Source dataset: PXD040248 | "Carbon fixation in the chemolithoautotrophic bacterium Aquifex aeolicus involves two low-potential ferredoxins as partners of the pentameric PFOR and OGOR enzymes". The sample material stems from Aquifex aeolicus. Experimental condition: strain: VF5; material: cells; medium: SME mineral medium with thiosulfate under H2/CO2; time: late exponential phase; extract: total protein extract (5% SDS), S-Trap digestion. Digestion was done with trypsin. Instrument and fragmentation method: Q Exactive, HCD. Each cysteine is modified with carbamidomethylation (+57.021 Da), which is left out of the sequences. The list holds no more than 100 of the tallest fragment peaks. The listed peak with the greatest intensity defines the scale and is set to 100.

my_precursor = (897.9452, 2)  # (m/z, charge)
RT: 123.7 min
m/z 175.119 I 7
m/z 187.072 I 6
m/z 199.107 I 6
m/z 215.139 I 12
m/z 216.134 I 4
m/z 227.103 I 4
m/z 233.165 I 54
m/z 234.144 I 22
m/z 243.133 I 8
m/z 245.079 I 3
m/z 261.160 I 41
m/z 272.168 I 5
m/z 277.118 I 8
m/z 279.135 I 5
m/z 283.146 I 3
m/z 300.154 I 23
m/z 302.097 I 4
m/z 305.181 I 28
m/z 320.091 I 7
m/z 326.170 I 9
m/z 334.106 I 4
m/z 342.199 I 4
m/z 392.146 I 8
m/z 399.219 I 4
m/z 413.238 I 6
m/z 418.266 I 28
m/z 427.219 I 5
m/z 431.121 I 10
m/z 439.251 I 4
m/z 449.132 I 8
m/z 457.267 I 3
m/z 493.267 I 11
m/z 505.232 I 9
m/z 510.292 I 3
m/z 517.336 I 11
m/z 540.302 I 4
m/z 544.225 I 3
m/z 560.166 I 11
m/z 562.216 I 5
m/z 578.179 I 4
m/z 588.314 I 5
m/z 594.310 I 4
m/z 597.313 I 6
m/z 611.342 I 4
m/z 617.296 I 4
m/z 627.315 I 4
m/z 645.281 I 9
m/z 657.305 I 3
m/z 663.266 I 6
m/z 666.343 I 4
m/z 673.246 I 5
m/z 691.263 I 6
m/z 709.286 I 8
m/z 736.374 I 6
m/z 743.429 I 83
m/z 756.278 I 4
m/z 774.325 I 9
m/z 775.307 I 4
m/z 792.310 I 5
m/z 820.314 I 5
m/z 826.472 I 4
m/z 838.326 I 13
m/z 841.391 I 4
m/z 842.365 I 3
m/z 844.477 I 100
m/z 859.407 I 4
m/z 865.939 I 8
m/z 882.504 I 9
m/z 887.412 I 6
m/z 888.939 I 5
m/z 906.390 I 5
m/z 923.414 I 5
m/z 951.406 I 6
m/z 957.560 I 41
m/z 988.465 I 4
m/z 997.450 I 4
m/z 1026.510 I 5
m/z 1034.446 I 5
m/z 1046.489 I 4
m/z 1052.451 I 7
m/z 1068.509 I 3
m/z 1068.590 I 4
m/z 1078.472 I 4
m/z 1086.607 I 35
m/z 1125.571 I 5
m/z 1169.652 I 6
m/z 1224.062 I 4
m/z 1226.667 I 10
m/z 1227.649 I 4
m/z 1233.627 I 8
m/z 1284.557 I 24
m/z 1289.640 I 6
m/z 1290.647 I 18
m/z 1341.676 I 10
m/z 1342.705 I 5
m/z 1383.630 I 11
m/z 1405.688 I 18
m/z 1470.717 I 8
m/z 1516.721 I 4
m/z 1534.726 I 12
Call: LFEDGM[Oxidation]EITPEVLASK
Est. probability: 99%
Competing matches: none close
Modifications: oxidation on M6
Elemental formula: C79H127N17O28S
Calculated monoisotopic mass: 1793.8757 Da
Precursor error: +0.1 ppm
Intensity explained: 70%
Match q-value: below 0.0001
Precursor neutral mass: 1793.876 Da
Residues whose order the peaks leave open: L1-F2, P10-E11, S15-K16
Fragment ions: 234.144 -> y2 +SK, 305.181 -> y3 +A, 418.266 -> y4 +L, 517.336 -> y5 +V, 743.429 -> y7 +PE, 844.477 -> y8 +T, 957.560 -> y9 +I, 1086.607 -> y10 +E, 1233.627 -> y11 +M[Oxidation], 1290.647 -> y12 +G, 1405.688 -> y13 +D, 1534.726 -> y14 +E, 261.160 -> b2 +LF, 505.232 -> b4 +ED, 709.286 -> b6 +GM[Oxidation], 838.326 -> b7 +E, 951.406 -> b8 +I, 1052.451 -> b9 +T, 216.134 -> y2-H2O, 826.472 -> y8-H2O, 1068.590 -> y10-H2O, 1226.667 -> y12-CH4SO, 1516.721 -> y14-H2O, 774.325 -> b7-CH4SO, 820.314 -> b7-H2O, 887.412 -> b8-CH4SO, 988.465 -> b9-CH4SO, 1034.446 -> b9-H2O, 233.165 -> a2, 923.414 -> a8, 865.939 -> prec-CH4SO(2+), 888.939 -> prec-H2O(2+), 199.107 -> TP internal, 215.139 -> IT internal, 227.103 -> PE internal, 243.133 -> EI internal, 245.079 -> ED internal, 277.118 -> FE internal, 302.097 -> EDG internal, 320.091 -> DGM[Oxidation] internal, 326.170 -> PEV internal, 334.106 -> GM[Oxidation]E internal, 342.199 -> EVL internal, 392.146 -> FED internal, 413.238 -> EVLA internal, 427.219 -> TPEV internal, 439.251 -> PEVL internal, 449.132 -> EDGM[Oxidation] internal, 510.292 -> PEVLA internal